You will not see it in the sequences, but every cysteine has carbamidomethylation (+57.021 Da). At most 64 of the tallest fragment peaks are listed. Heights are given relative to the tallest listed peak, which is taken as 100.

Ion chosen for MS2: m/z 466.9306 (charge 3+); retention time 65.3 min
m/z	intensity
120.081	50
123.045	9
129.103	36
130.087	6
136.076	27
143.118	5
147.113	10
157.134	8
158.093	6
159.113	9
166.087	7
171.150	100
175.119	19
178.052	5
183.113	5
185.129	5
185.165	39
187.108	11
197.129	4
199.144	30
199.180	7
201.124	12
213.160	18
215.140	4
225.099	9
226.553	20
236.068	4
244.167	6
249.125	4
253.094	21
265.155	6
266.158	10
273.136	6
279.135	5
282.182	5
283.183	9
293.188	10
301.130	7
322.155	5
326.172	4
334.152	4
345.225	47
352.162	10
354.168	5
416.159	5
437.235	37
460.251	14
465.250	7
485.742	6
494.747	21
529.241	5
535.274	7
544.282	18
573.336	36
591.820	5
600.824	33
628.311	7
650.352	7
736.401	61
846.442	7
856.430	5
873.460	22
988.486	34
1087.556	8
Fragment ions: 175.119 -> y1 +R, 345.225 -> y3 +GL, 460.251 -> y4 +D, 573.336 -> y5 +I, 736.401 -> y6 +Y, 873.460 -> y7 +H, 437.235 -> y7++, 988.486 -> y8 +D, 494.747 -> y8++, 1087.556 -> y9 +V, 544.282 -> y9++, 600.824 -> y10++ +L, 650.352 -> y11++ +V, 199.144 -> b2 +VV, 158.093 -> y1-NH3, 856.430 -> y7-NH3, 485.742 -> y8-H2O++, 535.274 -> y9-H2O++, 591.820 -> y10-H2O++, 171.150 -> a2, 185.165 -> int VL-CO, 213.160 -> int VL, 225.099 -> int DH-CO, 253.094 -> int DH, 273.136 -> int HY-CO, 301.130 -> int HY, 352.162 -> int VDH, 416.159 -> int DHY, 465.250 -> int LVDH, 529.241 -> int DHYI, 136.076 -> imm Y
Peptide: VVLVDHYIDGLR (firm, 99%)
Modified residues: none
Calculated mass: 1397.7667 Da
Intensity explained: 69%
Bond coverage: 10 of 11
Precursor neutral mass: 1397.770 Da

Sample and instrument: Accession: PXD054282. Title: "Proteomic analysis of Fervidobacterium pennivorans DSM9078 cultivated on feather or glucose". Taxonomy: Fervidobacterium pennivorans DSM 9078. Experimental condition: strain: DSM 9078; genome: CP003260. Proteolytic enzyme: trypsin. Spectra were acquired on Orbitrap Exploris 480.